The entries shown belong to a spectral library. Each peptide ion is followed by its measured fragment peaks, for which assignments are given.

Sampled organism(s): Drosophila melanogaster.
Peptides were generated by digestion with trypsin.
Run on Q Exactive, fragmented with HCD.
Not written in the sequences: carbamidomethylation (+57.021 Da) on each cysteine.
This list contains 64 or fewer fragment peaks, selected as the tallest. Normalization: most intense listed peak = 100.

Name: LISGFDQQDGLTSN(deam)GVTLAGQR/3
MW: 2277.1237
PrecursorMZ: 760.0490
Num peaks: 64
101.0713 15 imm Q
110.0716 7
112.0876 7 imm R-NH3
116.0707 8
120.0809 40 imm F
129.0661 7 int AG
129.1023 37
136.0758 18
143.1181 7 int GL-CO
145.0611 8 int SG
147.1127 7
158.0922 13 y1-NH3
161.0919 9 int TS-CO
171.0765 11 int TS-H2O
171.1128 10 int GL
174.1600 12
175.1191 48 y1
184.0733 9
185.1285 13 int LA
186.0872 11 int GQ
187.1444 20 int LT-CO
189.0870 7 int TS
199.1806 87 a2
201.1234 11 int IS
203.0662 7 int SN(deam)
215.1385 16 int LT
226.1186 8
227.1757 26 b2
240.0983 8
240.1345 11 int ISG-H2O
244.0921 15 int DQ
246.1264 21
257.1246 11 int QQ
258.1457 12 int ISG
260.0861 12 int SN(deam)G
263.1032 7 int FD
274.1210 8 int SGF-H2O
286.1463 10
292.1305 13 int SGF
298.2126 9
303.1768 7 y2
303.7670 11
314.2077 8 b3
326.1446 13
343.1718 10 y3-NH3
355.1238 9
360.1981 39 y3
397.1828 7
405.2127 7 int ISGF
407.1570 20 int SGFD
414.2061 19 y4-NH3
424.1865 7
431.2362 70 y4
544.3208 41 y5
645.3689 100 y6
689.3778 15
744.4382 14 y7
801.4575 63 y8
892.4501 8
916.4878 28 y9
963.4841 8
1003.5154 29 y10
1104.5664 15 y11
1105.5507 16
Confidence in the match: 0.99